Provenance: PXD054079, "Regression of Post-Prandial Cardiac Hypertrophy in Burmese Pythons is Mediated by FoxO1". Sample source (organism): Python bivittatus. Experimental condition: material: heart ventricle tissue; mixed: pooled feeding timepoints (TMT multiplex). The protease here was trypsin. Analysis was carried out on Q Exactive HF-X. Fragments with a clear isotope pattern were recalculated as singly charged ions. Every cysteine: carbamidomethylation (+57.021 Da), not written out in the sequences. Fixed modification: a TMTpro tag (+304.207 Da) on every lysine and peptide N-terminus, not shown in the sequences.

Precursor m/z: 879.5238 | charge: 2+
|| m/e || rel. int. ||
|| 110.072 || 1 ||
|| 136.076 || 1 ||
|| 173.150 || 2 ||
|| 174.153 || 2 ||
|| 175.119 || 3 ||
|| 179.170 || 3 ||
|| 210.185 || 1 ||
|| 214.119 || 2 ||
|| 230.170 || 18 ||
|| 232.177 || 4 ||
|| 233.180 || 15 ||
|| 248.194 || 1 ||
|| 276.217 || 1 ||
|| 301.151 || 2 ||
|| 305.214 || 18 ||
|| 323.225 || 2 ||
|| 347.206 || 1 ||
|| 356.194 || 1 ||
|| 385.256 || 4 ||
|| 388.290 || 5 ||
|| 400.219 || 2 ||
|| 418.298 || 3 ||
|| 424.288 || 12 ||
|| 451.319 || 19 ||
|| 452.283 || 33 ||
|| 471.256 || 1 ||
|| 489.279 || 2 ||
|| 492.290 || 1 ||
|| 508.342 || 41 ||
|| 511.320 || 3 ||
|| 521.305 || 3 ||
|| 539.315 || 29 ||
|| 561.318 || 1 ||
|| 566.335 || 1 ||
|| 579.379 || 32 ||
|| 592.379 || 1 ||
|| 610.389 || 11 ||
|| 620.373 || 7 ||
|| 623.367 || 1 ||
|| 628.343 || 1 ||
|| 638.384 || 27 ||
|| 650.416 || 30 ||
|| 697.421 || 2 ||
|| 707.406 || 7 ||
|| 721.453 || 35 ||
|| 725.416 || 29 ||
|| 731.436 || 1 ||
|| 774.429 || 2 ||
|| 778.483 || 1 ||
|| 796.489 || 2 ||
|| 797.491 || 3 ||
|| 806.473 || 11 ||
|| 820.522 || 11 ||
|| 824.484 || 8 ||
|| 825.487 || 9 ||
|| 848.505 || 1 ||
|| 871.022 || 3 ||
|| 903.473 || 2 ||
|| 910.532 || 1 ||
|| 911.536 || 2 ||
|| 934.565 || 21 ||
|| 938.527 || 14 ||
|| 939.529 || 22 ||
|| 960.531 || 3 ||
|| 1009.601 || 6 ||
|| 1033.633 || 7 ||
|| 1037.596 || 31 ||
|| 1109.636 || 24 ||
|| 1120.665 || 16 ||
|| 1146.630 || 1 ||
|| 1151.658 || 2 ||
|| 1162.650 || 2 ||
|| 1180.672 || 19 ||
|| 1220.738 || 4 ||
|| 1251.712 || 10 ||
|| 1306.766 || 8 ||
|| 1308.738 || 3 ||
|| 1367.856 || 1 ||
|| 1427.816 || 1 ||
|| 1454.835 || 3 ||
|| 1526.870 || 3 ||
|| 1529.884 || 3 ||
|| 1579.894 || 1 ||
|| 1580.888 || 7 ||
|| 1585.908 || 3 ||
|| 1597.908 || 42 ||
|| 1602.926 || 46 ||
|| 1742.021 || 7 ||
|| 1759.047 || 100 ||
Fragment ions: y1 +K 451.319, y2 +G 508.342, y3 +A 579.379, y4 +A 650.416, y5 +A 721.453, y6 +V 820.522, y7 +N 934.565, y8 +V 1033.633, y9 +S 1120.665, y11 +SV 1306.766, b1 +F 452.283, b2 +S 539.315, b3 +V 638.384, b4 +S 725.416, b5 +V 824.484, b6 +N 938.527, b7 +V 1037.596, b2-18 521.305, b3-18 620.373, b4-18 707.406, b5-18 806.473, b9-17 1162.650, a1 424.288, a2 511.320, a3 610.389, a4 697.421, a5 796.489, a6 910.532, a7 1009.601, internal VN 214.119, internal SVN 301.151, internal NVAA 356.194, internal VSVN 400.219, tag ion 305.214
Likeliest peptide: FSVSVNVAAAGK (firm)
PTMs: only the fixed ones
Monoisotopic mass: 1757.0333 Da
Precursor mass error: -0.1 ppm
Intensity explained: 54%
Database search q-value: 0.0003
Protein's organism: Python bivittatus
Neutral mass: 1757.033 Da